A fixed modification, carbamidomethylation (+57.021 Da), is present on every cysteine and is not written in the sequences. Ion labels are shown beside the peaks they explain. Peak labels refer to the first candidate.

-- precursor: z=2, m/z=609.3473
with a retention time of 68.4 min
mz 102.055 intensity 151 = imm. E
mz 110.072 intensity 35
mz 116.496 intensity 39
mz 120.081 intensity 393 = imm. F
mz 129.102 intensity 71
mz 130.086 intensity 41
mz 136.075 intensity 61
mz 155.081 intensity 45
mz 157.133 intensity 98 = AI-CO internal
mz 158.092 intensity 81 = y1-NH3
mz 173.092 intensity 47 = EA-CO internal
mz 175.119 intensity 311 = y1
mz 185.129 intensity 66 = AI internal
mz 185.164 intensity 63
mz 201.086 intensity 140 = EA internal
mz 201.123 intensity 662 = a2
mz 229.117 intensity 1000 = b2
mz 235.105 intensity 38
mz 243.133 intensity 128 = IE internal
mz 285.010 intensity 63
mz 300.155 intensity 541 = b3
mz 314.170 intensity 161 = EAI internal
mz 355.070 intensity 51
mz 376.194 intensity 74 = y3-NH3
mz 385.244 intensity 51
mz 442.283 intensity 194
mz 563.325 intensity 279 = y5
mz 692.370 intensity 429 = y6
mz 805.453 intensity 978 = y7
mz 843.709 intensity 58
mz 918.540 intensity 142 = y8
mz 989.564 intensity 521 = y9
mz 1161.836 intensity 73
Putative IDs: {"VEAIIEAVFAR": "secure"}
Monoisotopic mass: 1216.6816 Da
Share of listed intensity explained: 88%
Bonds covered: 6 of 10
Source protein: HAMP domain-containing protein (HMPREF9195_00370, A0AA87NNC3)
Order not fixed by the main ion series: V1-E2, A7-A10

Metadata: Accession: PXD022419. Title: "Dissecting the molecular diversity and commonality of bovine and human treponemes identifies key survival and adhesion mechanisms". Protein cleavage by trypsin. Acquired on Q Exactive.